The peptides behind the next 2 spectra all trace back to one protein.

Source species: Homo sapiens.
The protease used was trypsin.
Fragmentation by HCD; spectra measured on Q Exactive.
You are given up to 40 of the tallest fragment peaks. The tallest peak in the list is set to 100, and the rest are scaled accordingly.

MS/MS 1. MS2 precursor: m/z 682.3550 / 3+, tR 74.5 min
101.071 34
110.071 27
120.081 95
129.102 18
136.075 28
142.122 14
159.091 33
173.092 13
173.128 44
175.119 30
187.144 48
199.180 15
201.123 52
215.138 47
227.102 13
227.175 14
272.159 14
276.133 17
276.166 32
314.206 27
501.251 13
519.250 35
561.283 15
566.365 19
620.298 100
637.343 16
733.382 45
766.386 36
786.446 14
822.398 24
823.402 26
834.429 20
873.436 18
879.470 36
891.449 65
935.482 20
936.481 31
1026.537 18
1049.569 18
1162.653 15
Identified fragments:
y1 175.119
y2 276.166
y4 519.250
y5 620.298
y6 733.382
y7 834.429
y8 891.449
b2 215.138
b5 637.343
b6 766.386
b7 879.470
b8 1026.537
y8-H2O 873.436
a2 187.144
internal GTL 272.159
internal FQ 276.133
imm(Q) 101.071
imm(H) 110.071
imm(F) 120.081
imm(W) 159.091
Candidates, best first:
- LTWVHEIFQGTLTNETR (high)

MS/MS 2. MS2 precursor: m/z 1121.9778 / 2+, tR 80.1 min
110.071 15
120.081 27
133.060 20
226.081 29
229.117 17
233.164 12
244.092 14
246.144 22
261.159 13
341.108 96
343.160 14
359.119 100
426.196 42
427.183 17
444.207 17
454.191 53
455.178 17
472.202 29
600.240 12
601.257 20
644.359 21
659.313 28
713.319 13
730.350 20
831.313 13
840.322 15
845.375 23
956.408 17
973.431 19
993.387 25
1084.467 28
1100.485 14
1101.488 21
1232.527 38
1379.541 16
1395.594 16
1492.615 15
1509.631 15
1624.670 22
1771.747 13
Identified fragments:
y1 133.060
y2 246.144
y5 659.313
y6 730.350
y7 845.375
y8 973.431
y9 1101.488
y10 1232.527
y11 1395.594
y12 1509.631
y13 1624.670
y14 1771.747
b2 244.092
b3 359.119
b4 472.202
y2-NH3 229.117
y6-NH3 713.319
y8-NH3 956.408
y9-NH3 1084.467
y12-NH3 1492.615
b2-H2O 226.081
b3-H2O 341.108
b4-H2O 454.191
b4-NH3 455.178
b5-H2O 601.257
b7-NH3 831.313
b8-H2O 993.387
a4 444.207
internal LF-CO 233.164
internal LF 261.159
internal NDL 343.160
imm(H) 110.071
imm(F) 120.081
Candidates, best first:
- ENDLFDNYMQQDAHEFLN (high)

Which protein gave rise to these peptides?
Ubiquitin carboxyl-terminal hydrolase 46 (USP46, P62068).

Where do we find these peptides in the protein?
ENDLFDNYMQQDAHEFLN (109-126), LTWVHEIFQGTLTNETR (165-181).

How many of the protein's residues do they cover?
Residues covered: 35; residues in the protein: 366; coverage: 10%.